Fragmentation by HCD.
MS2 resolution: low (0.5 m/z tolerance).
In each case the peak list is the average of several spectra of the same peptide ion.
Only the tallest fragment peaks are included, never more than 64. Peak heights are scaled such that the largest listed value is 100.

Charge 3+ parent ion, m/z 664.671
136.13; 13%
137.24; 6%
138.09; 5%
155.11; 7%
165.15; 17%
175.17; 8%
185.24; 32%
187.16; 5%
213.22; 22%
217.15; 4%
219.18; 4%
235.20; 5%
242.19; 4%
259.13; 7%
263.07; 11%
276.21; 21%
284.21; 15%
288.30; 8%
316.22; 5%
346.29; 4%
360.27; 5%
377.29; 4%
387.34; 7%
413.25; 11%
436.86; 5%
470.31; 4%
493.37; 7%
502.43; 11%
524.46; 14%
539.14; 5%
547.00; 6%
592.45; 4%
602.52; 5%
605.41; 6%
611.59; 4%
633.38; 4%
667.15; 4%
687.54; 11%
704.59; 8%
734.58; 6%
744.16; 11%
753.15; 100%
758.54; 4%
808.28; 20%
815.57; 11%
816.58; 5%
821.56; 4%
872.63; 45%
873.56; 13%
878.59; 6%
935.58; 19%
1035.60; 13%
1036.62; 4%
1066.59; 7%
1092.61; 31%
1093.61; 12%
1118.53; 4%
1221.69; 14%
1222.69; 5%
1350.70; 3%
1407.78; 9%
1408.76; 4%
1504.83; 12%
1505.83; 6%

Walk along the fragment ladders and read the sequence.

The 3+ precursor at m/z 664.671 corresponds to a neutral mass of 1990.991 Da.

In the y series, reading runs from the C-terminus and begins at water plus a proton (19.018):
y1 175.17: +156.15 = R
y2 288.30: +113.13 = L/I
y3 387.34: +99.04 = V
y4 524.46: +137.12 = H
y5 687.54: +163.08 = Y
y6 758.54: +71.00 = A
y7 815.57: +57.03 = G
y8 872.63: +57.06 = G
y9 1035.60: +162.97 = Y
y10 1092.61: +57.01 = G
y11 1221.69: +129.08 = E
y12 1350.70: +129.01 = E
y13 1407.78: +57.08 = G
y14 1504.83: +97.05 = P
From the end of the y ladder to the whole peptide (MH+): 487.17 = a gap (residues unknown)

b series, N-terminal end first, starting from the mass of a proton (1.007):
b2 213.22: +212.21 = a mass that would fit D + P, or L/I + V
b3 360.27: +147.05 = F

b 360.27 plus y 1504.83 differs from the neutral mass plus two protons by 127.91 = K/Q

These singly charged ions give only part of the sequence: <212.21>F(K/Q)PGEEGYGGAYHVLR. Each L may be isoleucine.

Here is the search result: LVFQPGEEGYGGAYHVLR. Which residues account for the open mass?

The gap of 212.21 is LV, calculated 212.152.
Its calculated mass is 1990.990 Da, and the precursor gives 1990.991.

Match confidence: 99%
Fragment matches: Y immonium 136.13, y1 175.17, a2 185.24, b2 213.22, y4 2+ 263.07, y2 288.30, b3 360.27, y3 387.34, y8 2+ 436.86, y14 3+ 502.43, y4 524.46, y10 2+ 547.00, y11-H2O 2+ 602.52, y11 2+ 611.59, y5 687.54, y13 2+ 704.59, y14-H2O 2+ 744.16, y14 2+ 753.15, y6 758.54, y15-H2O 2+ 808.28, y7 815.57, y7 13C 816.58, y8 872.63, y8 13C 873.56, y9 1035.60, y9 13C 1036.62, y10 1092.61, y10 13C 1093.61, y11 1221.69, y11 13C 1222.69, y12 1350.70, y13 1407.78, y13 13C 1408.76, y14 1504.83, y14 13C 1505.83